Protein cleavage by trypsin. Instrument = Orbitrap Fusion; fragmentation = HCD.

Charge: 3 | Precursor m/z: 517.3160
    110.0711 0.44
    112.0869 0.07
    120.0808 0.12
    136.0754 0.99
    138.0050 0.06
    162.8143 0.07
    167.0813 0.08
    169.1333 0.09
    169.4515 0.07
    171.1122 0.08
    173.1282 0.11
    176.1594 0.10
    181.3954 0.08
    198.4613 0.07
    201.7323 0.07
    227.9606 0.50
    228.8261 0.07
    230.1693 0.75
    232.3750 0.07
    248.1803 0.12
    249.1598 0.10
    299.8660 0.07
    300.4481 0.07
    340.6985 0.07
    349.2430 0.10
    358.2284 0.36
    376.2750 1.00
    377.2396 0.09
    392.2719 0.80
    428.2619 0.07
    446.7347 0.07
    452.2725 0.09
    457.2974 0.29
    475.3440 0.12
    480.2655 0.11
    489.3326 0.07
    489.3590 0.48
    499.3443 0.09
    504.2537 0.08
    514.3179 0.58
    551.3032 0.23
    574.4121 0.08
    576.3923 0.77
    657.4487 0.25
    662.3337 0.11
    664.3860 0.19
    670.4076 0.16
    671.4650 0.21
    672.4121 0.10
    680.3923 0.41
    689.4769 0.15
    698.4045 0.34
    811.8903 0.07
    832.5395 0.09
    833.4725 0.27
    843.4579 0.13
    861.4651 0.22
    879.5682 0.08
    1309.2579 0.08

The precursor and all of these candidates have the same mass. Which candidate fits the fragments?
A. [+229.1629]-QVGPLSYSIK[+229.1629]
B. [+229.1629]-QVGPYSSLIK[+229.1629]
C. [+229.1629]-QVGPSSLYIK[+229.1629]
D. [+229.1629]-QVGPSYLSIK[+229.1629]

D = [+229.1629]-QVGPSYLSIK[+229.1629].

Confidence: 0.99
Marked peaks: 136.0754 (imm Y), 230.1693 (whole tag), 358.2284 (b1), 376.2750 (y1), 457.2974 (b2), 489.3590 (y2), 514.3179 (b3), 576.3923 (y3), 670.4076 (a5), 671.4650 (y4-H2O), 680.3923 (b5-H2O), 689.4769 (y4), 698.4045 (b5), 833.4725 (a6), 843.4579 (b6-H2O), 861.4651 (b6)